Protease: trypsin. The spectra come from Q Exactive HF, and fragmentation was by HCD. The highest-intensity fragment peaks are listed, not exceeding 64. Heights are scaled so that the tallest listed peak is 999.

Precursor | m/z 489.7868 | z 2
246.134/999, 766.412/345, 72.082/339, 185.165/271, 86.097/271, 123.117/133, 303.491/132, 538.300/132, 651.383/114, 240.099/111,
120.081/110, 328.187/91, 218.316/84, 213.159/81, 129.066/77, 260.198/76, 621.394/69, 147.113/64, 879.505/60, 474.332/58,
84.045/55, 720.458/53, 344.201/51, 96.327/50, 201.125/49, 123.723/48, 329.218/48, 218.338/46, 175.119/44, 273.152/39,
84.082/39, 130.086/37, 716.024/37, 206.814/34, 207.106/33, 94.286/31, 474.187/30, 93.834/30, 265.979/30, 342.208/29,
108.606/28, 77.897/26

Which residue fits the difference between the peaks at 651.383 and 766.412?
Delta = 115.029; match: aspartate (D) (residue mass 115.027).

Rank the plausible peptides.
VLDIISYR
Conf.: 0.99
Runners-up: none in contention

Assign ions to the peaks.
766.412 is y6, 72.082 is immonium V, 185.165 is a2, 86.097 is immonium L/I, 538.300 is y4, 651.383 is y5, 328.187 is b3, 213.159 is b2, 175.119 is y1

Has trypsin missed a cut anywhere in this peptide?
Zero.

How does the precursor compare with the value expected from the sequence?
Calculation gives m/z 489.7846, hence an error of +4.6 ppm.

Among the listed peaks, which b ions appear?
b2 and b3.